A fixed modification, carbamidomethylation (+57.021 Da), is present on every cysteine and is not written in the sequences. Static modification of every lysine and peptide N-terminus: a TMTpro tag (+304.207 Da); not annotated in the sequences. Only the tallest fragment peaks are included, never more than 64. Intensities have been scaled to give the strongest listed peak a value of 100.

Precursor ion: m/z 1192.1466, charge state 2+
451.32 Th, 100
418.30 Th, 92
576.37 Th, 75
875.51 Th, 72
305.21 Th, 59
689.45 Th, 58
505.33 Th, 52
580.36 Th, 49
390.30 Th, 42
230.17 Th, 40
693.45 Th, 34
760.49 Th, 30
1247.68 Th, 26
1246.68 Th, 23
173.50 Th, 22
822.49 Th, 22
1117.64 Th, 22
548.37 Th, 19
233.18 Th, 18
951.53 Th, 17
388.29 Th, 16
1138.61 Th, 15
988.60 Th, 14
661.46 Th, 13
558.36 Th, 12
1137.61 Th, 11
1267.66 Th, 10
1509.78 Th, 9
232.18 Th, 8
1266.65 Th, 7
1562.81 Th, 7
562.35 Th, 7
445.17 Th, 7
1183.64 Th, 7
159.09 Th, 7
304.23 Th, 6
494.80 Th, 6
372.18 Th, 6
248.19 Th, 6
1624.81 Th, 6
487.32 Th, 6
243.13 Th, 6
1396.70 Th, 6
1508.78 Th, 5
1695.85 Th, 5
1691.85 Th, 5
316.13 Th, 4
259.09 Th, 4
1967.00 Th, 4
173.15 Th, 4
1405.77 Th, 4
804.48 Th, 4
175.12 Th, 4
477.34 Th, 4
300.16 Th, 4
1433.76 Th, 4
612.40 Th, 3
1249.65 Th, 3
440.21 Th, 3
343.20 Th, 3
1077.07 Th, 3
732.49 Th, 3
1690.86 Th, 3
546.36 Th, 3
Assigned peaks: 159.09 = W immonium; 243.13 = int. LE; 259.09 = int. EE; 300.16 = int. LAD; 305.21 = intact tag; 316.13 = int. EW; 343.20 = int. SALA; 372.18 = int. LEE; 390.30 = a1; 418.30 = b1; 445.17 = int. EEW; 451.32 = y1; 477.34 = a2; 487.32 = b2-H2O; 505.33 = b2; 548.37 = a3; 558.36 = b3-H2O; 562.35 = y2-H2O; 576.37 = b3; 580.36 = y2; 661.46 = a4; 689.45 = b4; 693.45 = y3; 732.49 = a5; 760.49 = b5; 804.48 = y4-H2O; 822.49 = y4; 875.51 = b6; 951.53 = y5; 988.60 = b7; 1117.64 = b8; 1137.61 = y6; 1138.61 = y6 13C; 1183.64 = p-NH3++; 1246.68 = b9; 1247.68 = b9 13C; 1266.65 = y7; 1267.66 = y7 13C; 1508.78 = y9; 1509.78 = y9 13C; 1690.86 = b12; 1691.85 = b12 13C
First choice: LSALADLEEWEELEK 0.99
Elemental formula: C95[13C]14H173N19[15N]4O35
Monoisotopic mass: 2382.2816 Da
Mass error: -1.2 ppm
Intensity explained: 84%
Cleavages seen: 14 of 14
From protein: Vacuolar protein sorting-associated protein 16 homolog (Vps16, A6HQ90)
Residues: 731-745
Precursor neutral mass: 2382.279 Da
Order not shown by the fragments: none

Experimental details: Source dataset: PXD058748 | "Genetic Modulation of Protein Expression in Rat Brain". The analysed material came from Rattus norvegicus. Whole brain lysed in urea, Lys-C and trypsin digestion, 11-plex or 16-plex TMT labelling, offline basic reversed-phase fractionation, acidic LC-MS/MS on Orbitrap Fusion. Conditions of this sample: material: whole brain. Digestion was done with trypsin. Fragmentation was carried out by HCD, with Orbitrap Fusion as the instrument.